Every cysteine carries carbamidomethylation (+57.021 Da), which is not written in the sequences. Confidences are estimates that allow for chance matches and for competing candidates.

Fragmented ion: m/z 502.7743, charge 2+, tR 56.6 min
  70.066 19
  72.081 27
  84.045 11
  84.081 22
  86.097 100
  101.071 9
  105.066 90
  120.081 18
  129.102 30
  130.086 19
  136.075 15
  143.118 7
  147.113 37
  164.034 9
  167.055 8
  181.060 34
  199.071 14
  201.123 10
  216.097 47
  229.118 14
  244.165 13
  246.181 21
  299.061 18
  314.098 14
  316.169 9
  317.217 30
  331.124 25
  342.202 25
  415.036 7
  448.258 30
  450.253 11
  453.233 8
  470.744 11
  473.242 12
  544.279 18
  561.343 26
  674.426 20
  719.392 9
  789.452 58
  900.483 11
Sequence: SQDLLMAVK
Confidence: 99%
Explained intensity: 69%; From protein: Putative RagA protein (PBR_0001, D8DXH1); Species: Segatella baroniae; Neutral mass: 1003.534 Da
Peak assignments: 147.113 [y1]; 246.181 [y2]; 317.217 [y3]; 448.258 [y4]; 561.343 [y5]; 674.426 [y6]; 789.452 [y7]; 216.097 [b2]; 331.124 [b3]; 129.102 [y1-H2O]; 130.086 [y1-NH3]; 900.483 [y8-NH3]; 450.253 [y8-H2O++]; 199.071 [b2-NH3]; 314.098 [b3-NH3]; 201.123 [internal DL-CO]; 229.118 [internal DL]; 316.169 [internal LMA]; 342.202 [internal DLL]; 473.242 [internal DLLM]; 72.081 [imm V]; 84.045 [imm Q-NH3]; 84.081 [imm K-NH3]; 86.097 [imm L/I]; 101.071 [imm Q]

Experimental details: Taxon: Segatella baroniae B14. The sample: strain: B14; material: cells; medium: M2-B. Cleavage enzyme: trypsin. Which instrument and fragmentation? Q Exactive HF and HCD.